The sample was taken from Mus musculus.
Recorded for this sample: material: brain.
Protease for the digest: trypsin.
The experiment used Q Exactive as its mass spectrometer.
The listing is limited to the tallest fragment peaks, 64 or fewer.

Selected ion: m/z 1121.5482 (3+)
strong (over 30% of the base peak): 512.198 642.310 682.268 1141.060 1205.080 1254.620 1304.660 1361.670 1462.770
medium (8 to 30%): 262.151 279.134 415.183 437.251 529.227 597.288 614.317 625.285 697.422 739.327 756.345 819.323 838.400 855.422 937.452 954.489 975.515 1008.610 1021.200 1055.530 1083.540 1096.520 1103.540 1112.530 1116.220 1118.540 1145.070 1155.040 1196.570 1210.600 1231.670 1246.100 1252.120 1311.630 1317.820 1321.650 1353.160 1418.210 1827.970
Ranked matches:
1. LGEDNINVVEGNEQFISASKSIVHPSYNSNT (very likely)
PTMs: none
Chemical formula: C144H224N40O53
Monoisotopic mass: 3361.6062 Da
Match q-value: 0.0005
Termini: one end was not made by the enzyme
Residues the ladder does not order: L1-D4, G11-T31
Ion assignments: 415.183 b4; 437.251 internal-SIVH; 512.198 b5-NH3; 529.227 b5; 614.317 a6; 625.285 b6-NH3; 642.310 b6; 739.327 b7-NH3; 756.345 b7; 838.400 b8-NH3; 855.422 b8; 954.489 b9; 1083.540 b10; 1196.570 y22-NH3++; 1205.080 y22++; 1246.100 y23-NH3++